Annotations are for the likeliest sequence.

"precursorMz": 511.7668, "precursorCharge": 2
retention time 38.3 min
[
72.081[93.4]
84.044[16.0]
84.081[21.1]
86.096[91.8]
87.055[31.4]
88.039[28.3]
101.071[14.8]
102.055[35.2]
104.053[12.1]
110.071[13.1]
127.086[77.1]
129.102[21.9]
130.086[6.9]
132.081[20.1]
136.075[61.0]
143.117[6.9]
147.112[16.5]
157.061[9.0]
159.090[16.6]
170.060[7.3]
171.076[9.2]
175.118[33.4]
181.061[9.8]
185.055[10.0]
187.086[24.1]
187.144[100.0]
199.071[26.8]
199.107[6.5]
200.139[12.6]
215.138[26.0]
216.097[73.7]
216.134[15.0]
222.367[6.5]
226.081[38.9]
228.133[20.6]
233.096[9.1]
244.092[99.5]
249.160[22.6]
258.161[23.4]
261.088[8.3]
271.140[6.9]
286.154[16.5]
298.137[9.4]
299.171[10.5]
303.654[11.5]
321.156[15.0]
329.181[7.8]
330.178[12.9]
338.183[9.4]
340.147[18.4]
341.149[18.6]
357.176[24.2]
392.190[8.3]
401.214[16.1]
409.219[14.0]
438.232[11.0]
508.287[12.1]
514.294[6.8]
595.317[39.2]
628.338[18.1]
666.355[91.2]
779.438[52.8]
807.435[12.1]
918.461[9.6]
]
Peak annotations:
175.118,y1 +R
338.183,y2 +Y
409.219,y3 +A
508.287,y4 +V
595.317,y5 +S
666.355,y6 +A
779.438,y7 +I
244.092,b2 +NE
357.176,b3 +I
321.156,y2-NH3
392.190,y3-NH3
226.081,b2-H2O
340.147,b3-NH3
87.055,a1
216.097,a2
329.181,a3
72.081,immonium V
84.044,immonium E-H2O
86.096,immonium L/I
102.055,immonium E
136.075,immonium Y
Likeliest peptide: NEIASVAYR, probability 99%
Modifications: none; Elemental formula: C44H71N13O15; Theoretical neutral mass: 1021.5193 Da; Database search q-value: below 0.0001; Measured neutral mass: 1021.519 Da; Order not fixed by the main ion series: N1-E2

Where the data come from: The study covers Caenorhabditis elegans and Homo sapiens. Enzymatic digestion was performed using trypsin. Acquisition: HCD on Q Exactive HF.